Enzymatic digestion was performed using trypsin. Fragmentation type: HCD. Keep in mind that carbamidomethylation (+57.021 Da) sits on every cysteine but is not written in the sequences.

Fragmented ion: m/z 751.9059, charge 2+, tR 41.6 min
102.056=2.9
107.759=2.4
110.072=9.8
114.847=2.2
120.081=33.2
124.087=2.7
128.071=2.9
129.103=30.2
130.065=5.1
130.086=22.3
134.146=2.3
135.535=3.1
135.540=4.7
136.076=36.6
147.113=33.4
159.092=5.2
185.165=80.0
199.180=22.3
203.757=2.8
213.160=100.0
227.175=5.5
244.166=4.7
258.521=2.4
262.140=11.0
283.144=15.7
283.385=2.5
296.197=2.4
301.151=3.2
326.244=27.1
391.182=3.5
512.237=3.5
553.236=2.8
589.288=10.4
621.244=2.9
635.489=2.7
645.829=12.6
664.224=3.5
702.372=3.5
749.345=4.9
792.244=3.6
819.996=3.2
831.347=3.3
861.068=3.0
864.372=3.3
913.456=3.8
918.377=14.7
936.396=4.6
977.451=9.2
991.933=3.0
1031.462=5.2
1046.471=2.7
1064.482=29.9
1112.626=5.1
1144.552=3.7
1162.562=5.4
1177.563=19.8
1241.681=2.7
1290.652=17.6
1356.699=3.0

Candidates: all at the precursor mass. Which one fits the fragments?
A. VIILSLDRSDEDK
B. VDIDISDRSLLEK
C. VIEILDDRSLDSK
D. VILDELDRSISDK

Chosen: A (VIILSLDRSDEDK).

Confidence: secure
Peaks accounted for: 213.160 = b2; 185.165 = a2; 147.113 = y1; 129.103 = y1-H2O; 1064.482 = y9; 326.244 = b3; 130.086 = y1-NH3; 199.180 = int. II-CO; 1177.563 = y10; 1290.652 = y11; 645.829 = y11++; 262.140 = y2; 589.288 = y10++; 977.451 = y8; 227.175 = int. II; 1112.626 = b10; 749.345 = y6; 702.372 = y12++; 391.182 = y3; 864.372 = y7; 1356.699 = b12; 102.056 = imm E; 1241.681 = b11; 1046.471 = y9-H2O